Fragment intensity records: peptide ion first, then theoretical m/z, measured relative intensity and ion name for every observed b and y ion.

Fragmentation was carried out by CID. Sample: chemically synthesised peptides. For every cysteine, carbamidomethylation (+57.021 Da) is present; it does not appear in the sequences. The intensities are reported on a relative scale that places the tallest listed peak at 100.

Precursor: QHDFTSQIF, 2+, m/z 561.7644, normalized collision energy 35
166.086  5 [y(1)+]
266.125  1 [b(2)+]
279.170  12 [y(2)+]
315.138  1 [b(5)++]
358.654  1 [b(6)++]
381.152  1 [b(3)+]
407.229  3 [y(3)+]
422.683  18 [b(7)++]
479.225  100 [b(8)++]
494.261  3 [y(4)+]
528.220  2 [b(4)+]
595.309  1 [y(5)+]
629.268  4 [b(5)+]
716.300  4 [b(6)+]
742.377  1 [y(6)+]
844.358  44 [b(7)+]
857.404  1 [y(7)+]
957.442  21 [b(8)+]
994.463  1 [y(8)+]

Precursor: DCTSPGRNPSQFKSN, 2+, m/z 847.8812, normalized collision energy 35
276.065  7 [b(2)+]
348.188  6 [y(3)+]
377.113  1 [b(3)+]
404.203  1 [y(7)++]
461.225  1 [y(8)++]
464.145  1 [b(4)+]
493.211  1 [b(9)++]
495.256  9 [y(4)+]
536.727  1 [b(10)++]
539.275  1 [y(9)++]
561.197  1 [b(5)+]
567.786  1 [y(10)++]
600.757  4 [b(11)++]
616.313  11 [y(11)++]
618.219  1 [b(6)+]
623.315  1 [y(5)+]
659.829  7 [y(12)++]
674.291  10 [b(12)++]
710.347  6 [y(6)+]
710.352  6 [y(13)++]
738.338  8 [b(13)++]
774.320  12 [b(7)+]
781.854  100 [b(14)++]
790.368  79 [y(14)++]
807.400  15 [y(7)+]
888.363  25 [b(8)+]
921.442  4 [y(8)+]
985.416  3 [b(9)+]
1072.448  10 [b(10)+]
1077.544  2 [y(9)+]
1134.565  2 [y(10)+]
1200.506  39 [b(11)+]
1231.618  17 [y(11)+]
1318.650  2 [y(12)+]
1347.575  28 [b(12)+]
1419.698  1 [y(13)+]
1475.670  2 [b(13)+]
1562.702  1 [b(14)+]

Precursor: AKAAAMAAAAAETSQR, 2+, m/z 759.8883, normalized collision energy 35
271.176  3 [b(3)+]
303.178  3 [y(2)+]
342.214  9 [b(4)+]
343.686  1 [b(8)++]
379.205  1 [b(9)++]
390.210  9 [y(3)+]
413.251  14 [b(5)+]
417.209  1 [y(8)++]
450.242  1 [b(11)++]
488.246  2 [y(10)++]
491.257  32 [y(4)+]
544.291  32 [b(6)+]
565.287  1 [b(13)++]
589.285  1 [y(12)++]
615.328  46 [b(7)+]
620.300  33 [y(5)+]
624.804  1 [y(13)++]
660.322  1 [y(14)++]
686.365  48 [b(8)+]
691.337  68 [y(6)+]
724.370  6 [y(15)++]
762.374  1 [y(7)+]
828.440  44 [b(10)+]
833.411  91 [y(8)+]
899.477  27 [b(11)+]
904.448  100 [y(9)+]
975.485  96 [y(10)+]
1028.519  20 [b(12)+]
1106.526  60 [y(11)+]
1129.567  10 [b(13)+]
1177.563  29 [y(12)+]
1216.599  4 [b(14)+]
1248.600  20 [y(13)+]
1319.637  28 [y(14)+]
1344.658  4 [b(15)+]

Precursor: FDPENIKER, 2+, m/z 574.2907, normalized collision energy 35
175.119  1 [y(1)+]
263.103  1 [b(2)+]
273.174  1 [y(4)++]
304.162  1 [y(2)+]
330.195  1 [y(5)++]
360.155  1 [b(3)+]
394.717  1 [y(6)++]
432.257  2 [y(3)+]
443.243  100 [y(7)++]
487.235  1 [b(8)++]
489.198  1 [b(4)+]
500.757  2 [y(8)++]
545.341  1 [y(4)+]
603.241  1 [b(5)+]
659.383  3 [y(5)+]
716.325  1 [b(6)+]
788.426  1 [y(6)+]
844.420  1 [b(7)+]
885.479  5 [y(7)+]
973.463  1 [b(8)+]
1000.506  1 [y(8)+]

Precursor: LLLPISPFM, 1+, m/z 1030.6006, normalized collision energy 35
297.127  1 [y(2)+]
340.259  1 [b(3)+]
394.180  15 [y(3)+]
437.312  2 [b(4)+]
481.212  15 [y(4)+]
550.396  3 [b(5)+]
594.296  1 [y(5)+]
637.428  25 [b(6)+]
691.348  100 [y(6)+]
734.481  2 [b(7)+]
804.432  32 [y(7)+]
881.549  10 [b(8)+]
917.516  1 [y(8)+]

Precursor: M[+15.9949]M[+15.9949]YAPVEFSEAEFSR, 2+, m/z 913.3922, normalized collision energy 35
262.151  1 [y(2)+]
295.078  5 [b(2)+]
409.219  3 [y(3)+]
413.190  1 [y(7)++]
458.141  13 [b(3)+]
529.179  26 [b(4)+]
538.262  3 [y(4)+]
551.246  1 [y(9)++]
600.780  1 [y(10)++]
609.299  8 [y(5)+]
626.231  1 [b(5)+]
649.307  5 [y(11)++]
684.825  1 [y(12)++]
725.300  8 [b(6)+]
738.342  4 [y(6)+]
766.357  1 [y(13)++]
825.374  9 [y(7)+]
839.875  1 [y(14)++]
854.342  7 [b(7)+]
972.442  16 [y(8)+]
1001.411  4 [b(8)+]
1088.443  1 [b(9)+]
1101.485  21 [y(9)+]
1200.553  2 [y(10)+]
1217.485  3 [b(10)+]
1288.522  2 [b(11)+]
1297.606  100 [y(11)+]
1368.643  18 [y(12)+]
1417.565  3 [b(12)+]
1531.706  8 [y(13)+]
1564.633  1 [b(13)+]
1651.666  1 [b(14)+]
1678.742  1 [y(14)+]

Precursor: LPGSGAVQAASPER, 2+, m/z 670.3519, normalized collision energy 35
211.144  1 [b(2)+]
268.166  1 [b(3)+]
304.162  1 [y(2)+]
355.198  2 [b(4)+]
379.693  1 [y(7)++]
401.214  12 [y(3)+]
412.219  1 [b(5)+]
429.227  1 [y(8)++]
464.746  1 [y(9)++]
483.256  3 [b(6)+]
488.246  21 [y(4)+]
493.257  1 [y(10)++]
559.283  14 [y(5)+]
565.283  2 [y(12)++]
582.325  7 [b(7)+]
613.810  100 [y(13)++]
630.321  18 [y(6)+]
710.383  4 [b(8)+]
758.379  30 [y(7)+]
781.420  4 [b(9)+]
852.457  9 [b(10)+]
857.448  18 [y(8)+]
928.485  7 [y(9)+]
939.489  4 [b(11)+]
985.506  13 [y(10)+]
1036.542  1 [b(12)+]
1072.538  5 [y(11)+]
1129.560  18 [y(12)+]
1165.585  3 [b(13)+]
1226.612  2 [y(13)+]

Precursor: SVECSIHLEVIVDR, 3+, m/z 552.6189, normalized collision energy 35
175.119  2 [y(1)+]
187.108  8 [b(2)+]
195.111  1 [y(3)++]
251.653  2 [y(4)++]
290.146  2 [y(2)+]
301.187  1 [y(5)++]
316.150  4 [b(3)+]
389.214  6 [y(3)+]
407.182  1 [b(7)++]
422.250  3 [y(7)++]
476.181  3 [b(4)+]
490.780  23 [y(8)++]
502.298  8 [y(4)+]
528.245  9 [b(9)++]
547.322  2 [y(9)++]
563.213  1 [b(5)+]
577.779  5 [b(10)++]
590.838  6 [y(10)++]
601.367  6 [y(5)+]
634.321  3 [b(11)++]
670.853  19 [y(11)++]
676.297  2 [b(6)+]
730.409  2 [y(6)+]
735.375  100 [y(12)++]
741.369  2 [b(13)++]
784.909  1 [y(13)++]
813.356  1 [b(7)+]
843.493  2 [y(7)+]
926.440  1 [b(8)+]
980.552  1 [y(8)+]
1055.483  1 [b(9)+]
1093.636  1 [y(9)+]
1154.551  1 [b(10)+]
1180.668  1 [y(10)+]

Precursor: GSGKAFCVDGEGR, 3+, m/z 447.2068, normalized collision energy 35
145.061  3 [b(2)+]
175.119  1 [y(1)+]
181.095  1 [y(3)++]
201.111  3 [b(5)++]
202.082  1 [b(3)+]
209.606  1 [y(4)++]
232.140  9 [y(2)+]
267.119  11 [y(5)++]
316.654  12 [y(6)++]
330.177  12 [b(4)+]
354.660  55 [b(7)++]
361.183  5 [y(3)+]
396.669  8 [y(7)++]
401.214  4 [b(5)+]
404.195  49 [b(8)++]
418.204  49 [y(4)+]
461.708  44 [b(9)++]
470.203  5 [y(8)++]
490.219  7 [b(10)++]
505.722  3 [y(9)++]
533.231  100 [y(5)+]
548.283  9 [b(6)+]
554.740  8 [b(11)++]
583.251  2 [b(12)++]
598.280  26 [y(11)++]
632.300  21 [y(6)+]
708.313  27 [b(7)+]
792.331  1 [y(7)+]
807.382  8 [b(8)+]

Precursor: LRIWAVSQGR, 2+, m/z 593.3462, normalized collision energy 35
175.119  9 [y(1)+]
232.140  4 [y(2)+]
270.192  25 [b(2)+]
309.172  1 [y(6)++]
360.199  5 [y(3)+]
370.234  2 [b(6)++]
383.277  6 [b(3)+]
402.212  3 [y(7)++]
447.231  29 [y(4)+]
477.780  2 [b(8)++]
506.290  9 [b(9)++]
536.804  23 [y(9)++]
546.299  30 [y(5)+]
569.356  27 [b(4)+]
617.337  45 [y(6)+]
640.393  15 [b(5)+]
739.461  58 [b(6)+]
803.416  66 [y(7)+]
826.493  16 [b(7)+]
916.500  100 [y(8)+]
954.552  16 [b(8)+]
1011.573  48 [b(9)+]
1072.601  1 [y(9)+]

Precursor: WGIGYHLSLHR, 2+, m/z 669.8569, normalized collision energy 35
244.108  16 [b(2)+]
312.178  23 [y(2)+]
313.193  2 [y(5)++]
357.192  7 [b(3)+]
381.722  12 [y(6)++]
414.214  8 [b(4)+]
425.262  18 [y(3)+]
463.254  6 [y(7)++]
491.764  53 [y(8)++]
512.294  78 [y(4)+]
514.272  2 [b(9)++]
548.307  81 [y(9)++]
576.817  65 [y(10)++]
577.277  65 [b(5)+]
625.378  75 [y(5)+]
714.336  35 [b(6)+]
762.437  100 [y(6)+]
827.420  41 [b(7)+]
914.452  12 [b(8)+]
925.500  28 [y(7)+]
982.522  68 [y(8)+]
1027.536  15 [b(9)+]
1095.606  5 [y(9)+]
1152.627  5 [y(10)+]
1164.595  31 [b(10)+]